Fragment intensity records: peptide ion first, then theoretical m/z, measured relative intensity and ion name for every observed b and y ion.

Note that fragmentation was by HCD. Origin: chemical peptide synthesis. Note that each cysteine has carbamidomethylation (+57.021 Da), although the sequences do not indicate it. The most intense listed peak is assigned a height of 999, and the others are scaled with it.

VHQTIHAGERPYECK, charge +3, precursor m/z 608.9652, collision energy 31
147.11/87 y1;
237.13/812 b2;
307.14/250 y2;
358.70/25 b6^2;
365.19/175 b3;
466.24/25 b4;
519.74/25 y8^2;
555.26/62 y9^2;
579.32/25 b5;
599.25/12 y4;
623.79/312 y10^2;
680.33/162 y11^2;
696.30/75 y5;
730.85/575 y12^2;
759.88/137 b13^2;
794.88/999 y13^2;
839.89/25 b14^2;
863.41/75 y14^2;
981.45/25 y7;
1038.47/137 y8;
1109.50/200 y9;
1246.56/62 y10

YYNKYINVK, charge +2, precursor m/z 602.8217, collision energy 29
147.11/450 y1;
246.18/200 y2;
327.13/360 b2;
360.22/320 y3;
382.74/50 y6^2;
439.76/380 y7^2;
441.18/120 b3;
473.31/300 y4;
480.23/20 b7^2;
521.29/440 y8^2;
569.27/100 b4;
636.37/689 y5;
732.34/100 b5;
764.47/380 y6;
845.42/130 b6;
878.51/999 y7;
959.46/160 b7;
1041.57/180 y8;
1058.53/100 b8

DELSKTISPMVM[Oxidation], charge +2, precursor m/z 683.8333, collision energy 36
166.05/722 y1;
245.08/999 b2;
265.12/421 y2;
358.16/265 b3;
396.16/120 y3;
437.73/84 b8^2;
445.19/169 b4;
486.26/229 b9^2;
493.21/662 y4;
573.29/72 b5;
580.25/229 y5;
674.34/265 b6;
787.42/120 b7;
874.45/397 b8;
922.47/48 y8;
1009.51/120 y9;
1102.54/48 b10;
1122.59/36 y10

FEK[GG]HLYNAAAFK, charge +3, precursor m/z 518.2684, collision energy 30
147.11/519 y1;
277.12/320 b2;
294.18/509 y2;
311.17/20 y6^2;
328.66/120 b4^2;
365.22/290 y3;
385.20/110 b5^2;
392.70/30 y7^2;
436.26/390 y4;
449.25/40 y8^2;
466.73/130 b6^2;
507.29/470 y5;
517.77/410 y9^2;
519.26/60 b3;
523.76/110 b7^2;
559.27/190 b8^2;
594.79/230 b9^2;
621.34/999 y6;
630.31/150 b10^2;
638.84/729 y10^2;
656.32/360 b4;
703.36/430 y11^2;
769.40/160 b5;
784.40/779 y7;
897.48/310 y8;
932.46/50 b6;
1034.54/180 y9;
1046.51/20 b7;
1117.54/20 b8;
1259.62/60 b10

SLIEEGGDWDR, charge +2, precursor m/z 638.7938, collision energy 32
175.12/360 y1;
201.12/699 b2;
290.15/20 y2;
314.21/130 b3;
443.25/30 b4;
476.23/300 y3;
591.25/30 y4;
629.31/110 b6;
648.27/120 y5;
705.30/689 y6;
834.34/709 y7;
963.38/999 y8;
1076.46/470 y9

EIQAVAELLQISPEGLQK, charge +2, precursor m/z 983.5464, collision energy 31
147.11/80 y1;
243.13/30 b2;
275.17/110 y2;
371.19/260 b3;
442.23/420 b4;
445.28/190 y4;
541.30/250 b5;
574.32/40 y5;
612.34/200 b6;
671.37/979 y6;
741.38/380 b7;
758.40/999 y7;
854.46/380 b8;
871.49/420 y8;
967.55/190 b9;
999.55/410 y9;
1095.60/40 b10;
1112.63/470 y10;
1208.69/90 b11;
1225.72/220 y11;
1354.76/220 y12;
1425.79/430 y13;
1524.86/90 y14;
1595.90/30 y15

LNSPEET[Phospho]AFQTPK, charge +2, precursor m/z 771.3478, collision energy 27
147.11/50 y1;
228.13/519 b2;
244.17/340 y2;
315.17/320 b3;
345.21/210 y3;
473.27/90 y4;
614.27/999 y10^2;
620.34/210 y5;
657.78/699 y11^2;
670.30/80 b6;
691.38/230 y6;
714.81/80 y12^2;
872.39/100 y7;
1001.43/60 y8;
1227.53/619 y10;
1314.56/250 y11

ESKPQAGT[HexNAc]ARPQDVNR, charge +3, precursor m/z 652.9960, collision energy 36
175.12/70 y1;
289.16/10 y2;
345.18/10 b3;
388.23/180 y3;
503.26/10 y4;
658.83/80 y10^2;
694.35/100 y11^2;
728.37/50 y6;
758.38/70 y12^2;
806.91/999 y13^2

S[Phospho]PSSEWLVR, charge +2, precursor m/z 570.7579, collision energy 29
175.12/380 y1;
265.06/170 b2;
274.19/140 y2;
352.09/70 b3;
387.27/170 y3;
487.26/280 y8^2;
573.35/549 y4;
702.39/290 y5;
789.43/999 y6;
876.46/370 y7

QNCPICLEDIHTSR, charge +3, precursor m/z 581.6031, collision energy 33
175.12/360 y1;
243.11/480 b2;
250.63/420 y4^2;
262.15/210 y2;
307.17/350 y5^2;
363.20/669 y3;
364.69/150 y6^2;
403.14/220 b3;
429.21/160 y7^2;
485.75/300 y8^2;
500.26/979 y4;
565.77/999 y9^2;
613.34/559 y5;
622.31/280 y10^2;
670.84/839 y11^2;
728.37/839 y6;
750.85/220 y12^2;
857.41/939 y7;
970.50/529 y8;
1130.53/869 y9;
1243.61/80 y10;
1340.66/80 y11

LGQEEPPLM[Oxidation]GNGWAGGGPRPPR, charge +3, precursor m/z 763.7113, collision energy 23
299.17/60 b3;
428.21/50 b4;
557.26/150 b5;
639.83/50 y13^2;
654.31/10 b6;
713.34/20 y14^2;
818.41/80 y16^2;
866.94/999 y17^2;
931.46/170 y18^2;
995.98/180 y19^2;
1088.52/40 y21^2